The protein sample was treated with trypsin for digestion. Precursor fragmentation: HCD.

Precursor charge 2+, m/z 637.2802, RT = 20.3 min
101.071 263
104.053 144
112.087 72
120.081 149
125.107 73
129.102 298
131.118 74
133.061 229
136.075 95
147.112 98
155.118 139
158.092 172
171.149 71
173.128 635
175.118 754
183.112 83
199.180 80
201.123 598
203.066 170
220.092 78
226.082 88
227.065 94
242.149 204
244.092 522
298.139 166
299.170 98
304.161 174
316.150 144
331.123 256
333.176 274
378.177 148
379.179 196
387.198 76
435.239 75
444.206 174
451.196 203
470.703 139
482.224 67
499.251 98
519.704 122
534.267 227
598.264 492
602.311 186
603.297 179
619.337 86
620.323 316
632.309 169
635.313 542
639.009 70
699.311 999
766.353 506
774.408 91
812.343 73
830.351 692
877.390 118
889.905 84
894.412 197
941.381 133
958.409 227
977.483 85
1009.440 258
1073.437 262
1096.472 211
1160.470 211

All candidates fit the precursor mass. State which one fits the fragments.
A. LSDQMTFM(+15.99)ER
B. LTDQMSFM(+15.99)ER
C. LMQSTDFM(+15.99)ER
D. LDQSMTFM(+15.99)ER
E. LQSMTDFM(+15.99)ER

A

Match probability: 0.99
Interpreted peaks: 175.118 = y1+ +R | 304.161 = y2+ +E | 451.196 = y3+ +M(+15.99) | 598.264 = y4+ +F | 699.311 = y5+ +T | 830.351 = y6+ +M | 958.409 = y7+ +Q | 1073.437 = y8+ +D | 1160.470 = y9+ +S | 201.123 = b2+ +LS | 316.150 = b3+ +D | 444.206 = b4+ +Q | 158.092 = y1-NH3+ | 387.198 = y3-CH4SO+ | 534.267 = y4-CH4SO+ | 635.313 = y5-CH4SO+ | 766.353 = y6-CH4SO+ | 812.343 = y6-H2O+ | 894.412 = y7-CH4SO+ | 941.381 = y7-NH3+ | 470.703 = y7-H2O++ | 1009.440 = y8-CH4SO+ | 1096.472 = y9-CH4SO+ | 183.112 = b2-H2O+ | 298.139 = b3-H2O+ | 173.128 = a2+ | 203.066 = int SD | 244.092 = int DQ | 331.123 = int SDQ | 101.071 = imm Q | 104.053 = imm M | 112.087 = imm R-NH3 | 120.081 = imm F